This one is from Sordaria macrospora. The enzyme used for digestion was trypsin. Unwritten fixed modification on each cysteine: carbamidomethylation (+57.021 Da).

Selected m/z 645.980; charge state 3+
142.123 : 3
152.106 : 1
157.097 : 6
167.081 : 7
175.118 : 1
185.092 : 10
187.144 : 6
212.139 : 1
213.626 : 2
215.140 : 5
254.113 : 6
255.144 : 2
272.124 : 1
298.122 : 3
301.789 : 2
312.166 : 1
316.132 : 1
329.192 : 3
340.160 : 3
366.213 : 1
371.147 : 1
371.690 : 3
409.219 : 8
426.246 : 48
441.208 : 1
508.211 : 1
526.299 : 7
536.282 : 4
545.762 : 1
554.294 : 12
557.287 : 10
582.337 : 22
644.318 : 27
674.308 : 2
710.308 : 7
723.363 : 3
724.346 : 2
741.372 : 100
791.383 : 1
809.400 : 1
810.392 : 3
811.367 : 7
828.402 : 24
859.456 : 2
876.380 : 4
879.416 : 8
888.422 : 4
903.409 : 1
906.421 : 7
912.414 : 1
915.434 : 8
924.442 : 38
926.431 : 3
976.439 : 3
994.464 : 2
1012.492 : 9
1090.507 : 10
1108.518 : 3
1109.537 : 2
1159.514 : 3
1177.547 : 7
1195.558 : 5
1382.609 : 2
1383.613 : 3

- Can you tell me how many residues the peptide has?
  Residues: 19.

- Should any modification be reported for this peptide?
  None to report.

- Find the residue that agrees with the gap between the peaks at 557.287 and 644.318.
  The peaks are 87.031 apart, matching serine (S) with residue mass 87.032.

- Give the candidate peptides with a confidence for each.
  LTTTHPASDPSSPSMPGPR - secure, 99%

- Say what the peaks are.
  y7: 741.372
y4: 426.246
b9: 924.442
y6: 644.318
y8: 828.402
b5: 554.294
internal PS: 185.092
y5: 557.287
b11-H2O: 1090.507
y10: 1012.492
y4-NH3: 409.219
y9: 915.434
internal PS-H2O: 167.081
b9-H2O: 906.421
b12-H2O: 1177.547
y8-NH3: 811.367
a5: 526.299
internal PS-CO: 157.097
a2: 187.144
internal PSS-H2O: 254.113
b2: 215.140
b12: 1195.558
b5-H2O: 536.282
b11: 1108.518
y7-H2O: 723.363
y8-H2O: 810.392
internal TTH: 340.160
internal PSM-H2O: 298.122
y3: 329.192
y4 2+: 213.626
y10-H2O: 994.464
y2-NH3: 255.144
y7-NH3: 724.346
internal PSS: 272.124
internal PSM: 316.132
b11-H2O 2+: 545.762
internal TTTH: 441.208
y3-NH3: 312.166
y1: 175.118
y18-NH3 2+: 903.409